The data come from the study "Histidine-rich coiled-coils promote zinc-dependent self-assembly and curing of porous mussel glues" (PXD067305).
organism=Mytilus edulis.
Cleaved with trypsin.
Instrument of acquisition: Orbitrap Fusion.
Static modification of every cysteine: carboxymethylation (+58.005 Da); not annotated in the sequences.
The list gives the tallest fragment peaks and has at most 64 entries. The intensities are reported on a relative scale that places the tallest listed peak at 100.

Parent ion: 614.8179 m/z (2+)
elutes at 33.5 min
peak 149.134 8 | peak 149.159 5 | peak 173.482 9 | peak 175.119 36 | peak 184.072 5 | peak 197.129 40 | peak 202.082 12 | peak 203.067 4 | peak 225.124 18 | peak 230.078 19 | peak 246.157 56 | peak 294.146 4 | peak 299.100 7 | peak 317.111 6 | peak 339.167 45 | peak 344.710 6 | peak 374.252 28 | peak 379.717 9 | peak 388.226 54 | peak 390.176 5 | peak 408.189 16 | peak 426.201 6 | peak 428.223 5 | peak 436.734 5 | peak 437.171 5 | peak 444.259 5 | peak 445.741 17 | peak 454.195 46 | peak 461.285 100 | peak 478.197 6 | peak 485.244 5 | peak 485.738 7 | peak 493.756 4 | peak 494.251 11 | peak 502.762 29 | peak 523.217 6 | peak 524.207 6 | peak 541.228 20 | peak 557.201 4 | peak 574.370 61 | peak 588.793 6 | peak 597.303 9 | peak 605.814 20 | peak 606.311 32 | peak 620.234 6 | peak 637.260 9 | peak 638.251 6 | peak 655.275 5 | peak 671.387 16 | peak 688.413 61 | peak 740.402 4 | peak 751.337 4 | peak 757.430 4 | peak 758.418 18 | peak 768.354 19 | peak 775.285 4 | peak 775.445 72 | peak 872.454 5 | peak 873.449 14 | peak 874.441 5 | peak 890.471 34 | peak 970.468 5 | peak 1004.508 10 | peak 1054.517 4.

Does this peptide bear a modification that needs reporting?
Modified: yes (cyclisation to pyroglutamate on the N-terminus).

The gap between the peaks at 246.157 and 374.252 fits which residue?
The gap is 128.095, which matches lysine (K), residue mass 128.095.

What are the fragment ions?
y4: 461.29
y7: 775.45
y5: 574.37
y6: 688.41
y2: 246.16
y7++: 388.23
b4: 454.20
b3: 339.17
a2: 197.13
y1: 175.12
y8: 890.47
parent-NH3++: 606.31
y9++: 502.76
y3: 374.25
parent-H2O++: 605.81
b5: 541.23
internal-ND: 230.08
b7: 768.35
y7-NH3: 758.42
b2: 225.12
y8++: 445.74
y6-NH3: 671.39
y8-NH3: 873.45
internal-SN: 202.08
y9-NH3++: 494.25
y9: 1004.51
y7-NH3++: 379.72
b6-H2O: 637.26
internal-NDS-H2O: 299.10
b5-H2O: 523.22
internal-NDS: 317.11
y6++: 344.71
a4: 426.20
y4-NH3: 444.26
y8-H2O: 872.45
b4-NH3: 437.17
internal-SN-H2O: 184.07
y8-H2O++: 436.73
b6: 655.28
internal-DS: 203.07
y9-H2O++: 493.76
y7-H2O: 757.43
b10: 1054.52

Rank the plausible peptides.
  (pyro)-QLNDSNLSKAR	secure, 99%

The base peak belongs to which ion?
m/z: 461.285 | Ion: y4 | Description: the last 4 residues (SKAR), charge 1+